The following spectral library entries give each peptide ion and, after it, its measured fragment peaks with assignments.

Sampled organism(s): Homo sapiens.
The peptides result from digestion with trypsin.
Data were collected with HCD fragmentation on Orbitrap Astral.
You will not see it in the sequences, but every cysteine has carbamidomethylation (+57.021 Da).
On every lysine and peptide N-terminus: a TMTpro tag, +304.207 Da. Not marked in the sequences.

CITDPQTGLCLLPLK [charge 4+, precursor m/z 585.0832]
115.09|10 116.02|5 183.15|19 [internal LP-CO] 198.12|3 [internal PQ-CO] 211.14|5 [internal LP]
226.12|20 [internal PQ] 230.11|4 [internal QT] 230.17|5 233.13|3 233.18|3
246.13|5 [internal LC-CO] 272.16|3 [internal TGL] 274.12|6 [internal LC] 275.67|5 305.21|4 [cleaved tag]
309.16|9 [internal PQT-H2O] 310.14|3 322.24|4 327.17|6 [internal PQT] 331.14|3 [internal GLC]
331.19|4 331.23|32 [y3++] 340.19|11 341.18|6 366.18|4
374.24|3 384.19|3 [internal PQTG] 436.19|3 437.25|4 [a1] 446.23|3
451.32|57 [y1] 465.24|39 [b1] 469.28|3 497.27|5 [internal PQTGL] 501.26|5
510.26|3 543.26|3 545.28|4 550.33|3 [a2] 551.78|10
560.78|8 564.40|21 [y2] 566.29|4 571.28|3 578.33|15 [b2]
580.29|25 622.84|3 637.33|3 639.29|3 645.84|5
657.30|5 [internal PQTGLC] 661.37|4 [b3-H2O] 661.46|100 [y3] 671.34|3 679.38|15 [b3]
770.39|3 772.46|4 [y11++] 774.55|3 [y4] 776.39|4 [b4-H2O] 793.41|4
794.40|82 [b4] 1019.52|6 [b6] 1177.59|3 [b8] 1290.67|3 [b9]
ID confidence: 99%

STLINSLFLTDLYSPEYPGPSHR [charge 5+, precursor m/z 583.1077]
120.08|24 [imm(F)] 136.08|66 [imm(Y)] 175.12|11 [y1] 185.09|10 [internal SP] 199.11|11 [internal PE-CO]
227.10|39 [internal PE] 233.16|31 [internal LF-CO] 261.16|15 [internal LF] 286.14|12 286.18|10
296.12|11 [internal SPE-H2O] 314.13|24 [internal SPE] 315.17|11 [internal INS] 325.67|30 [y6++] 330.17|24 [internal LTD]
360.24|12 390.16|18 [internal PEY] 392.25|8 [b1] 407.20|23 [y7++] 417.25|10
418.30|13 451.26|9 451.32|8 451.77|13 460.27|11
475.29|21 [b2-H2O] 476.81|11 493.29|35 [b2] 496.26|14 [y4] 508.31|19
520.25|25 [y9++] 532.61|9 553.29|32 [y5] 568.79|12 579.70|10 [precursor-NH3^5]
579.90|11 [precursor-NH3^5 iso1] 606.37|63 [b3] 607.39|9 633.31|8 [y6-NH3] 650.33|100 [y6]
678.09|12 688.00|12 688.91|9 698.46|9 701.84|9 [y12++]
719.46|28 [b4] 731.69|13 [y19+++] 813.20|9 813.40|36 [y7] 814.01|16
855.48|9 868.15|9 889.43|11 902.52|13 [b6-H2O] 916.83|9
1008.14|11 1033.61|11 [b7] 1039.50|18 [y9] 1075.76|9 1099.31|12
1224.34|11 1282.79|16 1289.58|8 [y11] 1446.35|25
ID confidence: 99%

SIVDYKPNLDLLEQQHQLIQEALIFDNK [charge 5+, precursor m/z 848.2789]
110.07|24 [imm(H)] 120.08|55 [imm(F)] 233.18|13 247.14|11 258.11|10 [internal EQ]
301.19|87 305.22|20 [cleaved tag] 327.17|23 329.14|9 [internal QEA] 344.19|94
388.29|28 417.75|14 451.32|45 [y1] 468.28|11 491.26|28
505.33|10 [b2] 550.39|12 565.36|38 [y2] 596.37|11 [internal YK] 603.33|18
624.37|24 657.90|74 [b6++] 663.37|17 [y3-NH3] 680.39|52 [y3] 719.42|13 [b4]
737.45|100 761.43|15 783.03|10 803.47|21 811.46|11
820.48|17 827.46|58 [y4] 840.48|25 840.80|29 868.48|9 [y12++]
877.49|55 [b10++] 878.00|20 906.17|18 909.51|15 915.18|53 [b18+++]
934.54|16 935.06|11 940.54|18 [y5] 943.53|12 952.87|60 [b19+++]
979.56|12 990.23|13 990.58|20 [b12++] 995.56|21 [b20+++] 1024.25|10
1033.23|11 1038.57|25 [b21+++] 1055.60|13 1056.91|20 1062.25|25 [b22+++]
1062.33|15 1183.16|10 [b15++] 1183.67|12 1205.67|12 1288.71|10
1324.73|14 1343.27|10 1346.71|9 1352.74|30
ID confidence: 99%

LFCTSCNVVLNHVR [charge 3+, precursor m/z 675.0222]
110.07|98 [imm(H)] 120.08|55 [imm(F)] 136.07|42 145.07|24 175.12|33 [y1]
183.15|30 184.07|24 186.09|38 233.18|28 277.65|28
305.22|40 [cleaved tag] 323.22|24 399.70|23 405.56|38 418.75|25 [y7++]
418.79|44 419.26|26 [y7++ iso1] 444.59|32 448.24|66 451.32|65
456.71|24 513.25|29 525.29|29 [y4] 548.35|31 559.93|34
564.39|42 565.37|78 [b2] 579.85|27 601.79|27 617.63|39
624.80|42 638.37|100 [y5] 643.93|30 649.86|58 677.70|33
686.79|23 692.39|23 708.39|39 719.43|33 720.42|25 [y6-NH3]
721.05|40 722.96|24 724.40|24 725.40|59 [b3] 731.21|78
737.44|65 [y6] 754.32|26 765.74|63 771.38|42 808.44|33 [b4-H2O]
822.02|30 830.97|75 851.68|64 893.12|35 894.72|46
898.72|50 969.44|32 1049.50|31 1059.06|25 1075.87|54
1136.60|61 1223.65|38 1291.98|24 1294.15|34
ID confidence: 99%

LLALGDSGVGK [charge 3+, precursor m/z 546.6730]
120.08|10 173.06|7 199.18|10 202.11|8 212.09|10
227.18|9 286.14|11 [internal LGD] 299.10|12 305.22|10 [cleaved tag] 330.14|8
332.72|13 [y4++] 355.16|8 369.26|8 376.26|8 386.77|10
388.30|13 389.29|9 390.30|9 [a1] 406.24|8 418.30|25 [b1]
419.20|12 433.27|10 447.30|9 451.32|16 [y1] 461.30|15
473.88|9 478.26|10 498.30|14 508.34|96 [y2] 528.79|10
531.39|33 [b2] 533.35|7 561.85|22 565.84|8 567.68|9
573.08|22 574.42|7 [a3] 576.83|45 577.09|17 579.38|12
602.42|100 [b3] 607.41|23 [y3] 612.76|9 631.81|8 649.40|9
664.43|15 [y4] 666.58|10 692.33|14 698.10|9 715.50|41 [b4]
724.32|14 743.89|8 770.93|7 793.88|8 798.94|10
820.10|10 820.23|12 901.40|13 939.11|14 983.49|26
998.86|13 1011.75|21 1012.37|26 1031.61|20 [b8]
ID confidence: 99%